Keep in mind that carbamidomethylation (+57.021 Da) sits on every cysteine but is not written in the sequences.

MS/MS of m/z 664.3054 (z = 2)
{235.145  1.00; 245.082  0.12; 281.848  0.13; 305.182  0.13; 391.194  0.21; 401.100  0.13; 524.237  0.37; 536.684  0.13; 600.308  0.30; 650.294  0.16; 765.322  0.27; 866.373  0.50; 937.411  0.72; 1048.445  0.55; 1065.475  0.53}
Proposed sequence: YVQATDESEASK (prob. 0.99)
Monoisotopic mass: 1326.5939 Da; Mass error: +1.7 ppm; Matched intensity: 85%; Neutral mass: 1326.596 Da
Fragment annotation:
a2: 235.15
y3: 305.18
b3: 391.19
y10-H2O^2: 524.24
y6: 650.29
y7: 765.32
y8: 866.37
y9: 937.41
y10-NH3: 1048.45
y10: 1065.48

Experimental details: Organisms in this study: Ramazzottius varieornatus and Hypsibius exemplaris. Recorded for this sample: material: storage cells; treatment: starved 48 h. The protease here was trypsin. Fragment spectra were generated by HCD and measured on Orbitrap Exploris 480.